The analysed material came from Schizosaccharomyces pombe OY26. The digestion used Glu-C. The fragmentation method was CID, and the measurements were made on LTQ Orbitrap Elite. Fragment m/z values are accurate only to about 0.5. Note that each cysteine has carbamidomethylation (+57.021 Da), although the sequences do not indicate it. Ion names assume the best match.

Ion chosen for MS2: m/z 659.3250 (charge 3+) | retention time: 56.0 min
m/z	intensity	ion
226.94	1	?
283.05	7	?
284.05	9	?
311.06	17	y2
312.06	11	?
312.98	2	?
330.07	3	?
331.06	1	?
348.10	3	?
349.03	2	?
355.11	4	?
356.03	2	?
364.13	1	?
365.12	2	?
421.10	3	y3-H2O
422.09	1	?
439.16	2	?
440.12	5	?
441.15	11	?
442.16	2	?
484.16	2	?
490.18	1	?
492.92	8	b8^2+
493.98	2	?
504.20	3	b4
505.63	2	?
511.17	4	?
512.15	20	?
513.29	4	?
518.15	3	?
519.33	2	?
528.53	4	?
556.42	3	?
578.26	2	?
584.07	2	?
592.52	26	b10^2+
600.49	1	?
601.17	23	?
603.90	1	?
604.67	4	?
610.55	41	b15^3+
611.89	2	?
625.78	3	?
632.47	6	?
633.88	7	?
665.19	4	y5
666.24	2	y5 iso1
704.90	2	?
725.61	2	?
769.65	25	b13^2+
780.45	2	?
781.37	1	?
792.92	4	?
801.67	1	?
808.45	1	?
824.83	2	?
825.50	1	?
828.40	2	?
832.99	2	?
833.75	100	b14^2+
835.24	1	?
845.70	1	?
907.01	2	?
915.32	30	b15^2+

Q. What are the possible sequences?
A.
1. RFAEQPVRAQQPEQYE, 0.99

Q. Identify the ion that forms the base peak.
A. That's b14^2+ at m/z 833.75, in other words the first 14 residues (RFAEQPVRAQQPEQ), charge 2+.

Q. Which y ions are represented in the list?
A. y2 and y5.

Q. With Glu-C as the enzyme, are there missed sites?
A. No cut occurred after E4 and E13, so the count is 2.